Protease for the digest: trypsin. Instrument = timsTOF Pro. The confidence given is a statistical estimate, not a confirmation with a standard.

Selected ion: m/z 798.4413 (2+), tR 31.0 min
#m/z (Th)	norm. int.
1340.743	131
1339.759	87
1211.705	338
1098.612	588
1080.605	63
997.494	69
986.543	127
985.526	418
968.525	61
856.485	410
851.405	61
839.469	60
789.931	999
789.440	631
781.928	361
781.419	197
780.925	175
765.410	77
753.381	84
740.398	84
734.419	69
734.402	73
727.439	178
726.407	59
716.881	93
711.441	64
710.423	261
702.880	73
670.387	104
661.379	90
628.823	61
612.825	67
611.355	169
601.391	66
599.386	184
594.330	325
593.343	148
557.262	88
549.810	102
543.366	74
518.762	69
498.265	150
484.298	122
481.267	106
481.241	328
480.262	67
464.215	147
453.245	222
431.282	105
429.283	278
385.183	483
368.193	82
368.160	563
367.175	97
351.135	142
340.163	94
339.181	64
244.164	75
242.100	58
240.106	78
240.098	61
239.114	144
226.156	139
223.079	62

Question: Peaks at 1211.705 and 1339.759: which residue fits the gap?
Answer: Observed 128.054, residue mass 128.059, matched to glutamine (Q).

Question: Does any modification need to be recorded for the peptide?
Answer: No modifications to list.

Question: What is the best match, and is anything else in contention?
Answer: QQQILEEQGLGKPK (confidence 99%)

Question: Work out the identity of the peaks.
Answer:
ion	m/z
y2-H2O	226.156
b2-H2O	239.114
b2-NH3	240.098
y2	244.164
b3-H2O	367.175
b3-NH3	368.160
b3	385.183
y4	429.283
b4-H2O	480.262
b4-NH3	481.241
b4	498.265
y10++	549.810
b5-H2O	593.343
b5-NH3	594.330
y6	599.386
b5	611.355
y12-H2O++	661.379
y12++	670.387
y7-NH3	710.423
b13-NH3++	716.881
y7	727.439
y13++	734.419
b6	740.398
precursor-H2O++	789.440
precursor-NH3++	789.931
y8-NH3	839.469
y8	856.485
y9	985.526
b8	997.494
y10-H2O	1080.605
y10	1098.612
y11	1211.705
y12	1339.759

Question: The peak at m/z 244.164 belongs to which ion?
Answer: The peak at m/z 244.164 comes from y2, that is, the last 2 residues (PK), charge 1+.

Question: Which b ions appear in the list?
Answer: b3, b4, b5, b6 and b8.

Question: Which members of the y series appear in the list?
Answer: y2, y4, y6, y7, y8, y9, y10, y11, y12 and y13.